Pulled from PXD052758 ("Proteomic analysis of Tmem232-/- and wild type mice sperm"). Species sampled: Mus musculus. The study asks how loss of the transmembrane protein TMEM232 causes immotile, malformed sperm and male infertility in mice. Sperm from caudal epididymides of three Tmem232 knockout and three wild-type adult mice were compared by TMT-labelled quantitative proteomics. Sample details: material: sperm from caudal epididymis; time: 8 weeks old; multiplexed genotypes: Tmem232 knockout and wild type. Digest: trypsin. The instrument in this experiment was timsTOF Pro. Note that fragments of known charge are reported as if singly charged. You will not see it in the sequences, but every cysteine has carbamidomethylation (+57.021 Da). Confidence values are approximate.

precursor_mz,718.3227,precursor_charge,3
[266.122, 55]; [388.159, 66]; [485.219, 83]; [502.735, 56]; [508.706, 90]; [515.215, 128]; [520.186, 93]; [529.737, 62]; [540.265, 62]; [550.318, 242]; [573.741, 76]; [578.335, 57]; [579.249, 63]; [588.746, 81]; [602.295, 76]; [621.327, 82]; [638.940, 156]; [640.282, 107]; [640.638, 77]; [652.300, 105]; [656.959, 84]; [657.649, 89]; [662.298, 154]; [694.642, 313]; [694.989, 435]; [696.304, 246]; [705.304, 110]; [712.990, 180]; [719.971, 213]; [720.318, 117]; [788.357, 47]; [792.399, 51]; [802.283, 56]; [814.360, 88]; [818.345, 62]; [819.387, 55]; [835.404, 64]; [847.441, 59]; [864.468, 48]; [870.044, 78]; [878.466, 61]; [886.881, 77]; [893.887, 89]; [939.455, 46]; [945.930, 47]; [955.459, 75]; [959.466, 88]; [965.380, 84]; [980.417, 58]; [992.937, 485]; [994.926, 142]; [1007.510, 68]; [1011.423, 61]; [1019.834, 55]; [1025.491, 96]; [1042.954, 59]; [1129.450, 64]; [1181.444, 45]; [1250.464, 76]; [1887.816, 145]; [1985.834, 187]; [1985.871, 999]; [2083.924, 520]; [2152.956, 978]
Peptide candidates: {"APPTCREGCVCEADYVLR": "90%"}
Molecular formula: C88H141N27O30S3
Calculated mass: 2151.9500 Da
Mass error: -1.7 ppm
Cleavages seen: 5 of 17
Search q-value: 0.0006
Protein's organism: Mus musculus
Observed mass: 2151.946 Da
Peak identities:
893.887	y14++
1887.816	y15
992.937	y16++
694.642	y17+++
515.215	b9++
662.298	y11-H2O++
2152.956	precursor